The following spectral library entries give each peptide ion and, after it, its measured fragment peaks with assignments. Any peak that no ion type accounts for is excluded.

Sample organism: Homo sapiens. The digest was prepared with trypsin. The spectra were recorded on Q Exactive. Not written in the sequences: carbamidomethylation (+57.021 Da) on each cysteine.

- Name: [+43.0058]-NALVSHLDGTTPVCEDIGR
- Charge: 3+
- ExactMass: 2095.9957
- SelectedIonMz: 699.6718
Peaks
mz[158.056] = 1.7 b_1
mz[169.134] = 1.7 int PV-CO
mz[175.119] = 1.2 y_1
mz[197.129] = 1.1 int PV
mz[229.094] = 3.1 b_2
mz[342.177] = 3.8 b_3
mz[345.224] = 6.2 y_3
mz[405.108] = 1.1 int CED
mz[441.251] = 1.1 b_4
mz[460.253] = 3.3 y_4
mz[473.225] = 12.6 y_8 2+
mz[567.783] = 1.7 b_11-H2O 2+
mz[589.293] = 6.5 y_5
mz[749.325] = 52.4 y_6
mz[848.393] = 21.9 y_7
mz[945.447] = 100.0 y_8
mz[953.438] = 17.6 b_18-NH3 2+
mz[1033.503] = 15.4 b_10-H2O
//
Confidence: highly likely, 90%

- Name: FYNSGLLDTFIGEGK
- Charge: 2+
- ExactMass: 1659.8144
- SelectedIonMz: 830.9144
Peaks
mz[120.081] = 6.0 imm F
mz[129.102] = 1.3 y_1-H2O
mz[136.076] = 8.0 imm Y
mz[202.082] = 3.2 int NS
mz[204.134] = 4.6 y_2
mz[258.145] = 1.6 int SGL
mz[259.104] = 2.7 int NSG
mz[278.114] = 2.2 int YN
mz[283.144] = 29.6 a_2
mz[311.139] = 10.1 b_2
mz[315.168] = 1.8 y_3-H2O
mz[333.178] = 1.5 y_3
mz[346.140] = 1.3 int DTF-H2O
mz[364.152] = 1.3 int DTF
mz[372.188] = 2.5 y_4-H2O
mz[390.198] = 31.6 y_4
mz[425.183] = 3.5 b_3
mz[503.283] = 21.4 y_5
mz[650.355] = 12.5 y_6
mz[751.398] = 42.9 y_7
mz[848.419] = 15.9 y_8-H2O
mz[866.426] = 59.4 y_8
mz[979.507] = 100.0 y_9
mz[1092.599] = 33.9 y_10
mz[1149.618] = 64.3 y_11
mz[1236.645] = 49.8 y_12
mz[1350.681] = 57.2 y_13
//
Confidence: almost certain, 99%

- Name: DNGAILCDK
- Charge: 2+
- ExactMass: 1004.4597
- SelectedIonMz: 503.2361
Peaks
mz[129.103] = 4.7 y_1-H2O
mz[130.087] = 2.4 y_1-NH3
mz[147.113] = 4.0 y_1
mz[230.078] = 2.7 b_2
mz[242.151] = 1.5 int GAI
mz[262.141] = 3.4 y_2
mz[287.100] = 4.1 b_3
mz[341.111] = 2.6 b_4-NH3
mz[358.138] = 1.6 b_4
mz[422.173] = 18.3 y_3
mz[494.722] = 3.7 precursor-NH3 2+
mz[535.255] = 30.4 y_4
mz[648.341] = 30.5 y_5
mz[726.332] = 100.0 b_7-H2O
//
Confidence: almost certain, 99%

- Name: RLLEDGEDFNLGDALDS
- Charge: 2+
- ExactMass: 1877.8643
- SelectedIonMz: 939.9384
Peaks
mz[229.119] = 1.1 int LD
mz[244.093] = 1.4 int GDA
mz[286.139] = 1.4 int LGD
mz[300.155] = 1.1 int DAL
mz[357.175] = 1.6 int LGDA
mz[383.276] = 1.7 b_3
mz[512.319] = 3.5 b_4
mz[595.276] = 2.4 b_10 2+
mz[627.346] = 15.2 b_5
mz[651.820] = 9.7 b_11 2+
mz[729.335] = 5.6 b_13-NH3 2+
mz[813.412] = 13.4 b_7
mz[910.423] = 5.4 b_8-H2O
mz[928.437] = 66.2 b_8
mz[1075.507] = 32.2 b_9
mz[1161.551] = 6.1 a_10
mz[1189.548] = 100.0 b_10
mz[1274.638] = 38.1 a_11
mz[1302.631] = 20.6 b_11
mz[1359.651] = 11.5 b_12
mz[1474.678] = 62.8 b_13
mz[1545.723] = 32.8 b_14
//
Confidence: almost certain, 99%